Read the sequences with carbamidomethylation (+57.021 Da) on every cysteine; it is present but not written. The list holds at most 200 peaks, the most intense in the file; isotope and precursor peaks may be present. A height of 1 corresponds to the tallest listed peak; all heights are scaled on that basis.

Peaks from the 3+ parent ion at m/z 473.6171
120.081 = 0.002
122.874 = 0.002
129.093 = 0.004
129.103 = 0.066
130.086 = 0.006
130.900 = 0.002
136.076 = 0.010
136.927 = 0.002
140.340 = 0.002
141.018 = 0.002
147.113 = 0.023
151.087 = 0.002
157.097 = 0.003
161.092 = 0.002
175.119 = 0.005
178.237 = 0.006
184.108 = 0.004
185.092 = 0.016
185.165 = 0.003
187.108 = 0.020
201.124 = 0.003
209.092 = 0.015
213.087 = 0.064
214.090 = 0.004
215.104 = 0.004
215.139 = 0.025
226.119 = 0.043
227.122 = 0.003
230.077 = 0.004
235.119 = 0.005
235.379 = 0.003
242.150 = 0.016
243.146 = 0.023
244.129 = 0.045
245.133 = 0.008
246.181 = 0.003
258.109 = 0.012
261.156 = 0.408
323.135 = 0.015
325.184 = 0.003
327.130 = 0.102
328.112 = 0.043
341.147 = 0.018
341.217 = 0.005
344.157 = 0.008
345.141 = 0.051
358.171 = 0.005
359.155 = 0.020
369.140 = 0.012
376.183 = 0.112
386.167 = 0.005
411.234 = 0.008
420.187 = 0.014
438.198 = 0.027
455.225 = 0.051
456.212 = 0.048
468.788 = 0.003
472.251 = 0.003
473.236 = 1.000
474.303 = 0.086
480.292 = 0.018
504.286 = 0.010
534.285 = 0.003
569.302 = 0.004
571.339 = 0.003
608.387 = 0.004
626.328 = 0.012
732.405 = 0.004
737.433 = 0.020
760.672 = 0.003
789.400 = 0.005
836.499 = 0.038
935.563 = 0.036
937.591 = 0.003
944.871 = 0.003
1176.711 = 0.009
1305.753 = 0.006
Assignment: LEGAIVVEKPHVK
Confidence in the match: 90%
Mods: none | Formula: C65H111N17O18 | Monoisotopic mass: 1417.8293 Da | Precursor error: +0.1 ppm | Precursor neutral mass: 1417.829 Da | Order not fixed by the main ion series: G3-I5, P10-H11
Annotated peaks: y1-H2O (129.103) | y1-NH3 (130.086) | y1 (147.113) | a2 (215.139) | y2 (246.181) | y4 (480.292) | y5 (608.387) | y6 (737.433) | y7 (836.499) | y8 (935.563) | y11 (1176.711) | y12 (1305.753)

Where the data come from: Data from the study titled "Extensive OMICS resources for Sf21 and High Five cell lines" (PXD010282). Organisms in this study: Spodoptera frugiperda and Trichoplusia ni. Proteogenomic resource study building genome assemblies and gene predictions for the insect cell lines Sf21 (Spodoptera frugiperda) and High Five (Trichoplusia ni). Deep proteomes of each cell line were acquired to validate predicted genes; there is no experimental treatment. Sample conditions: strain: High Five; material: cells; extract: tryptic peptides, high pH reversed-phase prefractionated; method: MaxQuant Andromeda peak list, HCD FTMS. Protein digestion was performed with trypsin. Multiply charged fragments may be listed at their singly charged m/z, since the data were charge-deconvoluted.